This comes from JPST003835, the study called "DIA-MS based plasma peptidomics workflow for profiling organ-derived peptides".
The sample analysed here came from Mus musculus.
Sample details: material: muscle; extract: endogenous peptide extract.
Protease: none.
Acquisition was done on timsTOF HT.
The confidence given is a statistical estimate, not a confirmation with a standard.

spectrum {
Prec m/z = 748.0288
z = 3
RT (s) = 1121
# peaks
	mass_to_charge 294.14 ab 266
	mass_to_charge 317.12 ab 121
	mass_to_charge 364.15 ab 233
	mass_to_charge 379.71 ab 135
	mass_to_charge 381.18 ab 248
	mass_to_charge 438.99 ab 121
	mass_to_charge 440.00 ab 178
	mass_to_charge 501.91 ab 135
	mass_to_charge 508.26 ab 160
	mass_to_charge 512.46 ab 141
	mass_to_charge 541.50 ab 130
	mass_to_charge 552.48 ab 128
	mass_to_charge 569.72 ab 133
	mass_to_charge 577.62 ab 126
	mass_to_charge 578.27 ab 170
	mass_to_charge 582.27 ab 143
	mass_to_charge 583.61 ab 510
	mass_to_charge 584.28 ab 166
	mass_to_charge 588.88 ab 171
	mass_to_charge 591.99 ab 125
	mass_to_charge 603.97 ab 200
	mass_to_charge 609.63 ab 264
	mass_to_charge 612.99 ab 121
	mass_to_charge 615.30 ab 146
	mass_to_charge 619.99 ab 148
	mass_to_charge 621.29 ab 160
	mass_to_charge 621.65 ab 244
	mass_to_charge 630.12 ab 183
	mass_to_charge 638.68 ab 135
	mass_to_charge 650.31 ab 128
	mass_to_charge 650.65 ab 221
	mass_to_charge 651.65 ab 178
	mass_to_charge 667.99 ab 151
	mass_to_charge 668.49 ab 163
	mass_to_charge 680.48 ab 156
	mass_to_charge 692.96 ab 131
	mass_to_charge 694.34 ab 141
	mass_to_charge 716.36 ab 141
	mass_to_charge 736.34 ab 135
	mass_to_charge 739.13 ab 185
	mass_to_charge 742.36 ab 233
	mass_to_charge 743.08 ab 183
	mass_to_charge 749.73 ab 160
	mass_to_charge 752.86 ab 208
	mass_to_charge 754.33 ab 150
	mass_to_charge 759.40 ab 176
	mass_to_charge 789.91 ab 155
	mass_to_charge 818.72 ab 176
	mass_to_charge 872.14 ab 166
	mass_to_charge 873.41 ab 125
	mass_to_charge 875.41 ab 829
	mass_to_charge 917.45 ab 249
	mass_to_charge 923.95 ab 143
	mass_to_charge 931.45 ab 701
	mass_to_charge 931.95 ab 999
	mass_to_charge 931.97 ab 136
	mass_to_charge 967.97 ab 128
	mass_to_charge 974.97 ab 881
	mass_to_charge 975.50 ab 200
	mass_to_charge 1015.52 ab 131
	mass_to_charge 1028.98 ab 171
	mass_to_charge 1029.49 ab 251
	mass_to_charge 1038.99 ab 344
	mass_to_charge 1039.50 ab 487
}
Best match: SVQQKSTQQMKTEEDLSQF
Chance of being right: 90%
Modified residues: none | Theoretical neutral mass: 2241.0583 Da | Error: +2.8 ppm | Cleavages seen: 6 of 18 | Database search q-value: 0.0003 | Neutral mass: 2241.065 Da | Residues whose order the peaks leave open: S1-T7, M10-E13, E14-L16
Matched peaks:
| m/z | ion |
|---|---|
| 294.14 | y2 |
| 364.15 | y3-NH3 |
| 381.18 | y3 |
| 508.26 | b9 2+ |
| 742.36 | parent-NH3 3+ |
| 752.86 | b13 2+ |
| 759.40 | b7 |
| 931.45 | b16 2+ |
| 931.95 | b16 2+ isotope |
| 974.97 | b17 2+ |
| 1015.52 | b9 |
| 1038.99 | b18 2+ |
| 1039.50 | b18 2+ isotope |